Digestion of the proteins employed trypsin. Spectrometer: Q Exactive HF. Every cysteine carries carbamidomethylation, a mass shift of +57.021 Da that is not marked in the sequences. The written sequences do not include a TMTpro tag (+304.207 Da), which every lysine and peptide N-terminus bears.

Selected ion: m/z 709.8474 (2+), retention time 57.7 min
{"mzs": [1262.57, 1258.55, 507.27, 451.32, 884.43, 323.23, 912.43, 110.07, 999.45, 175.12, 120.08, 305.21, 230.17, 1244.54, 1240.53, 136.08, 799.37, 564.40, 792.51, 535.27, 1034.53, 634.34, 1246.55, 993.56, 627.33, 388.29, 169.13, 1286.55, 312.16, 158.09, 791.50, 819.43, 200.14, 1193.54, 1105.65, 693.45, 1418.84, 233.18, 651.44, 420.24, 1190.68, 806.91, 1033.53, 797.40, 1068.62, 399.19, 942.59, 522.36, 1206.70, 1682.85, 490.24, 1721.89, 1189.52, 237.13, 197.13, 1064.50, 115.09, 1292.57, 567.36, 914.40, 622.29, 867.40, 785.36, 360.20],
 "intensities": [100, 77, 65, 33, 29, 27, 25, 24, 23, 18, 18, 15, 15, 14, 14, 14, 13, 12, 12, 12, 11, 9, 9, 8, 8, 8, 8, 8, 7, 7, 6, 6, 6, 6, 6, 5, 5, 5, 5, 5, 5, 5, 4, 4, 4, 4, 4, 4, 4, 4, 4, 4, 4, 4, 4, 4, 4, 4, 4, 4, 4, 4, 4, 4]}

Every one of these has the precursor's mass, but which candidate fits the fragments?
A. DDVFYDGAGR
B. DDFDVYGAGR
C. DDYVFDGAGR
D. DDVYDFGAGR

Answer: D
A count of matched b and y ions gives 8 for A, 6 for B, 8 for C and 12 for D.

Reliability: near certain
Identified fragments:
- y5, 507.27
- y8, 884.43
- b5, 912.43
- y9, 999.45
- y1, 175.12
- imm F, 120.08
- cleaved tag, 305.21
- imm Y, 136.08
- b2, 535.27
- b3, 634.34
- y1-NH3, 158.09
- b1, 420.24
- b4, 797.40
- y5-NH3, 490.24
- y6, 622.29
- y8-NH3, 867.40
- y7, 785.36
- y4, 360.20